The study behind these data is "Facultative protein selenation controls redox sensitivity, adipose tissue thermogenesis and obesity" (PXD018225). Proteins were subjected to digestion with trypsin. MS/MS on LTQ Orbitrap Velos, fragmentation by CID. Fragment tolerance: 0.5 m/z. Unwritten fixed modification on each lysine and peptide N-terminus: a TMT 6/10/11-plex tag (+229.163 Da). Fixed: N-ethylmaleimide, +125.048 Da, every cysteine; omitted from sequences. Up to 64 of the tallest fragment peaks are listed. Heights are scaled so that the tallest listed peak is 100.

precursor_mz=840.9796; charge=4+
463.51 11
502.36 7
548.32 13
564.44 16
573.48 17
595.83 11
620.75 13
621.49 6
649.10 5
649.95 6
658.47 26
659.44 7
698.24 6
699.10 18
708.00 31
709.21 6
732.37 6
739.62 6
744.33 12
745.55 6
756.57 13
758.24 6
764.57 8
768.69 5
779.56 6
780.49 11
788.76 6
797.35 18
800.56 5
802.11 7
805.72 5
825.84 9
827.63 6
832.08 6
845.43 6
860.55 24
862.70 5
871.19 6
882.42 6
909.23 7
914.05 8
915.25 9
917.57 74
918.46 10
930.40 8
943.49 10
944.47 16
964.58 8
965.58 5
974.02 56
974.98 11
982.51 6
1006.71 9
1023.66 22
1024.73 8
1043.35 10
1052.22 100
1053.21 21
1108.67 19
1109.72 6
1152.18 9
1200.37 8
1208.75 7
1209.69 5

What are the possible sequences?
GFNPVTVNSLGVLNGAQLFSLNKDELR (99%)

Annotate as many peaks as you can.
{"y17(2+)": 1052.22, "y14(2+)": 917.57, "y15(2+)": 974.02, "b12(2+)": 708.00, "b11(2+)": 658.47, "y13(2+)": 860.55, "y16(2+)": 1023.66, "y18(2+)": 1108.67, "b7": 944.47, "b3": 548.32, "b5": 744.33, "y19(2+)": 1152.18, "b13(2+)": 764.57, "y6(2+)": 502.36, "y12(2+)": 832.08, "b6": 845.43}

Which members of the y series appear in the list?
y6, y12, y13, y14, y15, y16, y17, y18 and y19.

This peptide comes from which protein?
Epidermal growth factor receptor kinase substrate 8 (Eps8, Q08509), residues 737 to 763.